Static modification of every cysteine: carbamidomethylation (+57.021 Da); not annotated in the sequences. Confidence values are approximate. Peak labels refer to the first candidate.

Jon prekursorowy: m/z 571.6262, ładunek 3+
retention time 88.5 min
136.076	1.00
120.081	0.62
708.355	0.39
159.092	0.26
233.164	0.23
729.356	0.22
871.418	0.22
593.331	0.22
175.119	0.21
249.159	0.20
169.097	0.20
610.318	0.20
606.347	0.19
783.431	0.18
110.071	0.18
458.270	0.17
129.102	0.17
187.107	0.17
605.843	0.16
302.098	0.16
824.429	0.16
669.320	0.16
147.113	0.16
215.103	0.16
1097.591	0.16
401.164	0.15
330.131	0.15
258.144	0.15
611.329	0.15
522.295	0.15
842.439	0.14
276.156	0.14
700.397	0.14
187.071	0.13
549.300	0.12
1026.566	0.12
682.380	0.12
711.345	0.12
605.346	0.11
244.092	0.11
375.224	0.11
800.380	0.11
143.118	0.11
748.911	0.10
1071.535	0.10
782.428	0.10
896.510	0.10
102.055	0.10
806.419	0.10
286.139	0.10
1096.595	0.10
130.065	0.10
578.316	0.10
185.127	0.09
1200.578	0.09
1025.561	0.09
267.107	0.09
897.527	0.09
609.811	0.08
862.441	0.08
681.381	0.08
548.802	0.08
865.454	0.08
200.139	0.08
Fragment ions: 147.113 y1 +K; 276.156 y2 +E; 375.224 y3 +V; 522.295 y4 +F; 593.331 y5 +A; 708.355 y6 +D; 871.418 y7 +Y; 1071.535 y9 +SL; 1200.578 y10 +E; 669.320 y11(2+) +H; 800.380 y13(2+) +YV; 729.356 b6; 842.439 b7 +L; 129.102 y1-H2O; 258.144 y2-H2O; 711.345 b6-H2O; 824.429 b7-H2O; 249.159 a2; 187.071 DA internal; 267.107 HE internal; 102.055 immonium E; 110.071 immonium H; 120.081 immonium F; 136.076 immonium Y
ID: IYVHESLYDAFVEK (prob. 90%)
PTMs: none
Molecular formula: C81H117N17O24
Precursor error: +6.4 ppm
Share of listed intensity explained: 49%

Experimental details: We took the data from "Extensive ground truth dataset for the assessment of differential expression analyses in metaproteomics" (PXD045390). The digestion used trypsin. Instrument: Orbitrap Exploris 480 (fragmentation by HCD).